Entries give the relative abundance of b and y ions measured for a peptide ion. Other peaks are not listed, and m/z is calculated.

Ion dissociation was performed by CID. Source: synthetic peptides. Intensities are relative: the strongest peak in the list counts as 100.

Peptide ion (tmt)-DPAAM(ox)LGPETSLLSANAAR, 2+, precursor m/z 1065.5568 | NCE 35
317.193	1	y3
345.197	54	b1
431.236	3	y4
442.250	3	b2
502.273	5	y5
513.287	15	b3
584.324	33	b4
589.305	15	y6
702.389	10	y7
731.360	18	b5
815.473	8	y8
844.444	20	b6
893.462	29	y18^2
901.465	19	b7
902.505	22	y9
998.518	16	b8
1003.553	32	y10
1127.560	10	b9
1132.596	2	y11
1228.608	3	b10
1229.648	59	y12
1286.670	100	y13
1315.640	2	b11
1399.754	42	y14
1428.724	5	b12
1541.808	7	b13
1546.789	11	y15
1617.827	7	y16
1628.840	2	b14
1688.864	1	y17
1699.877	1	b15
1785.916	47	y18
1813.920	1	b16
1884.957	1	b17
1955.995	3	b18

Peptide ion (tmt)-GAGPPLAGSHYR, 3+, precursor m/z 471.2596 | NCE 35
175.119	2	y1
238.124	3	y3^2
281.640	6	y4^2
310.151	17	y5^2
338.182	11	y2
345.670	31	y6^2
358.229	1	b2
415.250	100	b3
450.738	6	y8^2
475.241	1	y3
499.264	4	y9^2
512.303	26	b4
527.775	1	y10^2
537.798	8	b10^2
562.273	14	y4
563.294	4	y11^2
619.295	92	y5
690.332	78	y6
722.440	25	b6
793.477	6	b7
803.416	13	y7
850.498	2	b8
900.469	14	y8
937.530	1	b9

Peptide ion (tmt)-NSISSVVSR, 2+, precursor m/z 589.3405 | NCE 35
175.119	19	y1
230.648	34	y4^2
262.151	7	y2
274.164	2	y5^2
317.680	2	y6^2
344.213	49	b1
361.219	8	y3
417.738	2	y8^2
431.245	44	b2
460.288	8	y4
544.329	40	b3
547.320	20	y5
631.361	23	b4
634.352	50	y6
718.393	48	b5
747.436	41	y7
817.462	100	b6
834.468	69	y8
916.530	93	b7
1003.562	65	b8

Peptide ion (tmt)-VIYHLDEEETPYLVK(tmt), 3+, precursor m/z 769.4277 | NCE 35
329.239	3	b1
371.726	4	b4^2
376.276	32	y1
424.776	12	y5^2
428.268	2	b5^2
442.323	4	b2
475.344	41	y2
485.782	13	b6^2
539.821	4	y7^2
550.303	13	b7^2
588.428	19	y3
604.342	5	y8^2
605.386	9	b3
614.824	26	b8^2
668.864	3	y9^2
679.346	55	b9^2
726.377	20	y10^2
729.869	100	b10^2
742.445	16	b4
751.492	51	y4
778.396	4	b11^2
782.919	2	y11^2
848.544	79	y5
851.448	7	y12^2
855.529	7	b5
859.927	11	b12^2
916.469	28	b13^2
932.980	2	y13^2
949.592	17	y6
966.004	14	b14^2
970.556	3	b6
989.522	1	y14^2
1078.635	6	y7
1099.599	1	b7
1207.677	2	y8
1228.641	3	b8
1336.720	1	y9
1357.684	2	b9
1451.747	1	y10
1458.731	6	b10

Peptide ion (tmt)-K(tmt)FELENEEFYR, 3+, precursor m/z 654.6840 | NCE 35
294.218	6	b1^2
338.182	2	y2
367.752	7	b2^2
432.273	52	b3^2
485.251	21	y3
488.815	9	b4^2
553.337	33	b5^2
587.428	4	b1
610.358	27	b6^2
614.293	17	y4
674.879	48	b7^2
734.497	1	b2
739.401	100	b8^2
743.336	5	y5
812.935	45	b9^2
857.379	15	y6
863.539	3	b3
894.466	17	b10^2
976.623	2	b4
986.421	8	y7
1099.505	12	y8
1105.666	2	b5
1228.548	3	y9
1375.616	4	y10

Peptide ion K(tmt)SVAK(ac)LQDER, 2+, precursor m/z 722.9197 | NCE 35
304.162	57	y2
393.258	2	b5^2
419.188	3	y3
445.297	5	b2
449.800	1	b6^2
513.829	1	b7^2
544.366	7	b3
547.247	3	y4
615.403	10	b4
635.864	2	b9^2
660.331	8	y5
785.508	19	b5
830.437	5	y6
898.592	18	b6
901.474	7	y7
1000.542	3	y8
1026.651	10	b7
1087.574	3	y9
1141.678	100	b8
1270.720	15	b9